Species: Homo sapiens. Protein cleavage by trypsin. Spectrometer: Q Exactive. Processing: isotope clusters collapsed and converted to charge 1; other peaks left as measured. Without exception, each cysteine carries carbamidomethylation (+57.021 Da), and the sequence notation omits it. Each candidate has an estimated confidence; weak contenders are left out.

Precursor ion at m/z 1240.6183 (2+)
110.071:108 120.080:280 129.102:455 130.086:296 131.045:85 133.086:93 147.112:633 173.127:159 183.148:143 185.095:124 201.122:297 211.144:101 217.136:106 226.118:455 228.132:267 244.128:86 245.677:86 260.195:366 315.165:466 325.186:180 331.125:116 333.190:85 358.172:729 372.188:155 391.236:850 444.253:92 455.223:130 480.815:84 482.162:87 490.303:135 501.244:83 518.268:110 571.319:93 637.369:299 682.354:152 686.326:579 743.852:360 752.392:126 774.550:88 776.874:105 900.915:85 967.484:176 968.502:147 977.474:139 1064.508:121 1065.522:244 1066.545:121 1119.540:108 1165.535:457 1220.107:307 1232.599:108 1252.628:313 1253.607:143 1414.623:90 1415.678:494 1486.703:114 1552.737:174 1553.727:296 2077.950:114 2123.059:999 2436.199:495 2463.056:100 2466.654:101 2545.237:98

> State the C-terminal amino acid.
K, lysine.

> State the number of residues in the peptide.
Number of residues: 22.

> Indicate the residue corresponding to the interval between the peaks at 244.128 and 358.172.
The gap amounts to 114.044; the matching residue is asparagine (N) at residue mass 114.043.

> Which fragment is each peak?
y1 147.112
y2 260.195
y3 391.236
y4 490.303
y5 637.369
y6 752.392
y8 967.484
y9 1066.545
y11 1252.628
y12 1415.678
y13 1552.737
y13++ 776.874
y19 2123.059
b1 131.045
b2 244.128
b3 358.172
b4 455.223
b7 682.354
y1-H2O 129.102
y1-NH3 130.086
b2-H2O 226.118
internal-VT-CO 173.127
internal-PL-CO 183.148
internal-VT 201.122
internal-PL 211.144
internal-IN 228.132
internal-VTN 315.165
internal-INP 325.186
internal-TND 331.125
internal-PLGGFV 571.319
imm H 110.071
imm F 120.080
y13 isotope 1553.727

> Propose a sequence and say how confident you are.
[+43.0058]-SINPLGGFVHYGEVTNDFVMLK
Confidence: highly likely

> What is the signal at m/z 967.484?
At m/z 967.484: y8, corresponding to the last 8 residues (TNDFVMLK), charge 1+.